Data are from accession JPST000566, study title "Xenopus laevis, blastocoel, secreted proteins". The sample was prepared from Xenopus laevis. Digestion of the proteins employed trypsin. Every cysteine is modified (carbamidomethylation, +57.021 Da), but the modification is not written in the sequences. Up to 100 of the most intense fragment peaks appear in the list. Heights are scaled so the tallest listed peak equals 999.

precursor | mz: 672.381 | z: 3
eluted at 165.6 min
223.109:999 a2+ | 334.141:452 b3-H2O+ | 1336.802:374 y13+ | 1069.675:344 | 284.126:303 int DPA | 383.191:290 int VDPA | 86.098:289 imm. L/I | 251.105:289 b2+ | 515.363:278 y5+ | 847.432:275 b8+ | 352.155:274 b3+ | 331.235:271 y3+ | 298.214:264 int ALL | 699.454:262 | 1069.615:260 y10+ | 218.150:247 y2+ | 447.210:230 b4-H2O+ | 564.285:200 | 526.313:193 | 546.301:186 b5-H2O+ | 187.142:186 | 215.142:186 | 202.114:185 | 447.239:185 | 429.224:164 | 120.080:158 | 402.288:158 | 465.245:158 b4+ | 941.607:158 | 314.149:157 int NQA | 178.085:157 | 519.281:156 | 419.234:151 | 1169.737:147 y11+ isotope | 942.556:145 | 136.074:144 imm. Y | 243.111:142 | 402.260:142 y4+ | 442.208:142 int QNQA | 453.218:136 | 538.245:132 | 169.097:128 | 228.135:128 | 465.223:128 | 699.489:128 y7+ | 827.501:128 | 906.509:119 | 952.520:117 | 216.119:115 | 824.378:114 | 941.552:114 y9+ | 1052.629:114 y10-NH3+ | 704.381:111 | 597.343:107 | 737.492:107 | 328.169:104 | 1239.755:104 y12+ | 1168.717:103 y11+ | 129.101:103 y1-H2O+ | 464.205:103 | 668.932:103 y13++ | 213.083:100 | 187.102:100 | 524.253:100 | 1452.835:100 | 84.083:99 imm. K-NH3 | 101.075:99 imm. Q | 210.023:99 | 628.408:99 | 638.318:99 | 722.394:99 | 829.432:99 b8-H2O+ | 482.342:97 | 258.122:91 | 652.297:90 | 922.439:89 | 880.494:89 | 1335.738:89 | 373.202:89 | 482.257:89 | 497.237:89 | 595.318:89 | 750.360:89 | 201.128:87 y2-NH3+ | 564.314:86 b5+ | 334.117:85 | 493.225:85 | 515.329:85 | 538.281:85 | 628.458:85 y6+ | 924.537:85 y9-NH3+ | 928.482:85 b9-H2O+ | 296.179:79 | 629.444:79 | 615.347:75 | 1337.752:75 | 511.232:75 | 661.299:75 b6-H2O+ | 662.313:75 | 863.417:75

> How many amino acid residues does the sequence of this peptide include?
19 amino acid residues.

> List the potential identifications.
#1 SYTLVDPAVQNQALLALAK - confident, 99%